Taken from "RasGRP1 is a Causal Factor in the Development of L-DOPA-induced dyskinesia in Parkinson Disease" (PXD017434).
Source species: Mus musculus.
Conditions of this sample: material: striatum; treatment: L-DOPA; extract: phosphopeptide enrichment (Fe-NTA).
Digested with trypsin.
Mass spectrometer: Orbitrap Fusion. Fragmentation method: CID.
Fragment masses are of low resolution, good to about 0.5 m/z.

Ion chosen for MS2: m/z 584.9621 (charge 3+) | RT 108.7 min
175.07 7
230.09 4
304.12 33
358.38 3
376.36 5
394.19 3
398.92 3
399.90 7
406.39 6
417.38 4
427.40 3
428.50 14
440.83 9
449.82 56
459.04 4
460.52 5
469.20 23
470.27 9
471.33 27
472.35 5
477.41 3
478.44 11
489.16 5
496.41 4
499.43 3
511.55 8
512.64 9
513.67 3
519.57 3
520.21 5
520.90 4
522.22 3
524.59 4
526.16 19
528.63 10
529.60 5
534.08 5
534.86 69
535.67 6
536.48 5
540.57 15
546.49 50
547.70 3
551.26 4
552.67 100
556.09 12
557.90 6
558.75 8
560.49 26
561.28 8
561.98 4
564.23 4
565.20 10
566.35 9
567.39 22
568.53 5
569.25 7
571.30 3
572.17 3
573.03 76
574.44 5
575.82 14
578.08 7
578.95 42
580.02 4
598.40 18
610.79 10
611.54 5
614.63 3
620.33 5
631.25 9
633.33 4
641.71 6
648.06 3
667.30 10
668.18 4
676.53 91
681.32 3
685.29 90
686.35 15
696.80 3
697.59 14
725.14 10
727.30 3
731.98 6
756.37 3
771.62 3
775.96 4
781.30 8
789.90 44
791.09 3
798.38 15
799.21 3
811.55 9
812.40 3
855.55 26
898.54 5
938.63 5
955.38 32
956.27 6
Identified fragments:
175.07  y1 +R
304.12  y2 +E
417.38  y3 +L
598.40  y4 +T(ph)
685.29  y5 +S
798.38  y6 +I
855.55  y7 +G
428.50  y7++
528.63  y9++ +NS
471.33  b3 +(tmt)-LGA
811.55  b6 +PEN
898.54  b7 +S
449.82  b7++
955.38  b8 +G
478.44  b8++
534.86  b9++ +I
789.90  b13++
667.30  y5-H2O
440.83  b7-H2O++
676.53  b12-H3PO4++
697.59  b5 or y13-NH3++
552.67  precursor-H3PO4+++
472.35  b3 isotope
668.18  y5-H2O isotope
686.35  y5 isotope
799.21  y6 isotope
812.40  b6 isotope
956.27  b8 isotope
First choice: (tmt)-LGAPENSGIST(ph)LER
Chance of being right: 75%
Could also be: (tmt)-LGAPENSGIS(ph)TLER (prob. 20%)
Protein's organism: Mus musculus
Precursor neutral mass: 1751.864 Da